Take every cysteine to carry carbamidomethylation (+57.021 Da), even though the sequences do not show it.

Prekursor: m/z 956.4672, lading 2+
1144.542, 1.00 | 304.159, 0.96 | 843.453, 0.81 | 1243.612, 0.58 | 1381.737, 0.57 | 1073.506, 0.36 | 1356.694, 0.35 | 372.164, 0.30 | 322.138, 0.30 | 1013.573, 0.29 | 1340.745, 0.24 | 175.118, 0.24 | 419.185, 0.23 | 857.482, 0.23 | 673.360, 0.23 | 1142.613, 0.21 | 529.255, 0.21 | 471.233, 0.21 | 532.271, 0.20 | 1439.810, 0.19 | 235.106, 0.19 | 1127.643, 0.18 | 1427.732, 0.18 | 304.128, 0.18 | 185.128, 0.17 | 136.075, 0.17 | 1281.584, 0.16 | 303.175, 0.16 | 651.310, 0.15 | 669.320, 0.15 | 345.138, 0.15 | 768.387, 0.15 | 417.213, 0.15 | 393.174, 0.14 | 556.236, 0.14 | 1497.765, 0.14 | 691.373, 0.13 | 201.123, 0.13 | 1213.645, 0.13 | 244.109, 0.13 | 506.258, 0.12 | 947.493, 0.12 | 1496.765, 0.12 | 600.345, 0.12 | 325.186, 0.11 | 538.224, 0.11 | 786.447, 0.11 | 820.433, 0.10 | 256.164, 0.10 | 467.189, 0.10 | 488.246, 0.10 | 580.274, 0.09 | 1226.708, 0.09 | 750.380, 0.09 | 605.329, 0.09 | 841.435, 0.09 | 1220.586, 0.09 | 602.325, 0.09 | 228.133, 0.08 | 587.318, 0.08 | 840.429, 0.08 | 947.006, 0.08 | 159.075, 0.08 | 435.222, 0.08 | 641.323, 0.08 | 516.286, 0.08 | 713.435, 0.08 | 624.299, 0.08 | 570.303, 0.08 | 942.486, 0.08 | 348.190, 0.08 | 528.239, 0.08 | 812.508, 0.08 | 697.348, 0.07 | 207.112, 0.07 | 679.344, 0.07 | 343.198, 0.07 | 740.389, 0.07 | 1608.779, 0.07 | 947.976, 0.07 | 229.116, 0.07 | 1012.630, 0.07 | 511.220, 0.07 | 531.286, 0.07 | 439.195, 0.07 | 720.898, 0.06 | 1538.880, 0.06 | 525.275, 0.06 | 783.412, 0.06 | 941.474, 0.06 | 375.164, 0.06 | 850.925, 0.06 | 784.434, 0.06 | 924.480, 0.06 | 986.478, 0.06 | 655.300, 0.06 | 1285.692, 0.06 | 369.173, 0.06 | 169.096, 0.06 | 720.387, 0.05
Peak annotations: none
Shortlist: unidentified

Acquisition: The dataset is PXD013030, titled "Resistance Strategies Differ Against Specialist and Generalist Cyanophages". Sample conditions: organism: Synechococcus; treatment: cyanophage infection. Enzyme: trypsin. Run on Q Exactive, fragmented with HCD.